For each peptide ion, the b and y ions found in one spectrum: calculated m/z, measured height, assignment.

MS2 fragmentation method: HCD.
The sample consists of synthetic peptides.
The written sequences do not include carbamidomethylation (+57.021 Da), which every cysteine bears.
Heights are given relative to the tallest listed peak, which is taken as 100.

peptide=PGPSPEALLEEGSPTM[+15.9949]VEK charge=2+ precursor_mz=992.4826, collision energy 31
- 147.113 [36] = y1
- 155.081 [51] = b2
- 252.134 [15] = b3
- 276.155 [47] = y2
- 339.166 [100] = b4
- 375.224 [33] = y3
- 436.219 [10] = b5
- 522.259 [21] = y4
- 565.262 [47] = b6
- 618.295 [18] = y11^2+
- 623.307 [9] = y5
- 636.299 [51] = b7
- 720.360 [79] = y6
- 749.383 [75] = b8
- 807.392 [21] = y7
- 823.403 [36] = y15^2+
- 862.467 [51] = b9
- 864.413 [61] = y8
- 915.445 [24] = y17^2+
- 943.956 [17] = y18^2+
- 991.509 [39] = b10
- 993.456 [52] = y9
- 1120.552 [28] = b11
- 1122.498 [59] = y10
- 1177.573 [10] = b12
- 1235.582 [61] = y11
- 1264.606 [51] = b13
- 1348.667 [32] = y12
- 1419.704 [24] = y13
- 1462.706 [10] = b15
- 1548.746 [8] = y14
- 1609.741 [6] = b16
- 1645.799 [61] = y15
- 1708.810 [5] = b17
- 1732.831 [7] = y16

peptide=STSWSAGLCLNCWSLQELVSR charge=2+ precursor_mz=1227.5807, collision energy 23
- 175.119 [12] = y1
- 262.151 [100] = y2
- 361.219 [38] = y3
- 474.303 [38] = y4
- 603.346 [25] = y5
- 620.267 [12] = b6
- 731.405 [38] = y6
- 790.373 [38] = b8
- 844.489 [25] = y7
- 931.521 [50] = y8
- 950.404 [12] = b9
- 953.469 [38] = y16^2+
- 996.985 [62] = y17^2+
- 1063.488 [12] = b10
- 1090.025 [38] = y18^2+
- 1117.600 [25] = y9
- 1133.541 [38] = y19^2+
- 1177.531 [12] = b11
- 1277.631 [38] = y10
- 1391.674 [38] = y11
- 1504.758 [25] = y12
- 1664.788 [25] = y13

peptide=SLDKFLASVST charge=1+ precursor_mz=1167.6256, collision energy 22
- 444.245 [3] = b4
- 591.314 [9] = b5
- 704.398 [19] = b6
- 724.388 [4] = y7
- 775.435 [40] = b7
- 852.483 [3] = y8
- 862.467 [22] = b8
- 961.535 [100] = b9
- 967.509 [3] = y9
- 1048.567 [37] = b10

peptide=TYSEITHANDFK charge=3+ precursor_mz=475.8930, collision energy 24
- 147.113 [2] = y1
- 265.118 [13] = b2
- 294.181 [19] = y2
- 416.695 [3] = b7^2+
- 473.243 [5] = y8^2+
- 523.251 [1] = y4
- 537.764 [4] = y9^2+
- 581.280 [100] = y10^2+
- 594.288 [4] = y5
- 662.812 [12] = y11^2+
- 731.347 [4] = y6
- 832.395 [5] = y7
- 945.479 [2] = y8

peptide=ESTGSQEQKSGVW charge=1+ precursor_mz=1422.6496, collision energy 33
- 205.097 [13] = y1
- 217.082 [4] = b2
- 304.166 [4] = y2
- 375.151 [7] = b4
- 462.183 [10] = b5
- 576.314 [100] = y5
- 590.242 [29] = b6
- 704.373 [28] = y6
- 719.284 [36] = b7
- 833.415 [16] = y7
- 847.343 [23] = b8
- 975.438 [15] = b9
- 1062.470 [39] = b10
- 1105.527 [10] = y10
- 1119.491 [38] = b11
- 1206.575 [4] = y11
- 1218.560 [45] = b12